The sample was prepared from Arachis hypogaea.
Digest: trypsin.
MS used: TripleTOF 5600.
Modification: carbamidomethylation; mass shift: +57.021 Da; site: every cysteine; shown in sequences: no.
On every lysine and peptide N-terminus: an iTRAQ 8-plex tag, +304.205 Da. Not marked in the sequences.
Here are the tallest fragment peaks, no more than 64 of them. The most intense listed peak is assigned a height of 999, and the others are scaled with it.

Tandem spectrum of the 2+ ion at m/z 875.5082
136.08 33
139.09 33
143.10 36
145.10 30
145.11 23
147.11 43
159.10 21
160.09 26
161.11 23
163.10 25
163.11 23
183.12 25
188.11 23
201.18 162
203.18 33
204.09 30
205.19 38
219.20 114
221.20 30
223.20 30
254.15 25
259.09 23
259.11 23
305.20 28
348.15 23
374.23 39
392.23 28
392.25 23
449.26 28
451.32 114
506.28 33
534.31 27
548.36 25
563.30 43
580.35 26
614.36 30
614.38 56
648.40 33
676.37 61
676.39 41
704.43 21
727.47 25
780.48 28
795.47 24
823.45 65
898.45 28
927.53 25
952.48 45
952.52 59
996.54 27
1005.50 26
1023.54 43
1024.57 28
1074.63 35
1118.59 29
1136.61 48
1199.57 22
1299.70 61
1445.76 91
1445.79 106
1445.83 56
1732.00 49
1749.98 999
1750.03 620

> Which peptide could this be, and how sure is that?
SGGGIFEALYK
How sure: 99%

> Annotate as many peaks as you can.
  451.32 y1
  823.45 b6
  1299.70 b10
  952.52 b7
  614.38 y2
  1136.61 b9
  1023.54 b8
  563.30 b4
  676.39 b5
  1074.63 y6
  648.40 a5
  506.28 b3
  136.08 immonium Y
  614.36 y8-17^2
  449.26 b2
  927.53 y5
  727.47 y3
  795.47 a6
  392.25 b1

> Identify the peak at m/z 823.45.
Ion: b6. m/z: 823.45. Corresponds to the first 6 residues (SGGGIF), charge 1+.